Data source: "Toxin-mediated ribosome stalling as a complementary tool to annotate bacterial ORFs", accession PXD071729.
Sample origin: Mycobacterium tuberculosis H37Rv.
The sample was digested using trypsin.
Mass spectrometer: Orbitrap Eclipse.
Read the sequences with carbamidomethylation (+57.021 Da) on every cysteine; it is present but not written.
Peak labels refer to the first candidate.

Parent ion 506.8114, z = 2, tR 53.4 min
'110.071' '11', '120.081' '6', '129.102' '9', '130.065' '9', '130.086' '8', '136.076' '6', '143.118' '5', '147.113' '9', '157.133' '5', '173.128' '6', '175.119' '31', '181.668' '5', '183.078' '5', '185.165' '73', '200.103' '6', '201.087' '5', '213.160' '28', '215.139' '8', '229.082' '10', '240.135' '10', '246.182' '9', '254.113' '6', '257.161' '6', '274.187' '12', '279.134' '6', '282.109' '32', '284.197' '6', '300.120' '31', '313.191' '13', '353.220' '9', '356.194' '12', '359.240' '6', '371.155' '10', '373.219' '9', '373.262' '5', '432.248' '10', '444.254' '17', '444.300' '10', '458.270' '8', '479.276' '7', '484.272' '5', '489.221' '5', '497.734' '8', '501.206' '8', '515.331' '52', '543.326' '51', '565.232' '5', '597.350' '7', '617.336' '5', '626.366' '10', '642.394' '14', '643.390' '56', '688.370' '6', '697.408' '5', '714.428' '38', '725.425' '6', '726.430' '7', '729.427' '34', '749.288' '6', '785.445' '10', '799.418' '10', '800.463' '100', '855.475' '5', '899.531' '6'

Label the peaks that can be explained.
- 175.119: y1+
- 185.165: a2+
- 213.160: b2+
- 284.197: b3+
- 353.220: b4-H2O+
- 356.194: y3-NH3+
- 373.219: y3+
- 444.254: y4+
- 543.326: y5+
- 642.394: y6+
- 729.427: y7+
- 800.463: y8+
- 899.531: y9+

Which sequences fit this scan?
LVASVVAPTR
Match confidence: confident, 99%
Lower-ranked matches: none

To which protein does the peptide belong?
Enoyl-CoA hydratase ChsH3 (chsH3, Q6MWW2), residues 263 to 272.

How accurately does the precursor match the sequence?
The theoretical m/z is 506.8111, which gives an error of +0.6 ppm.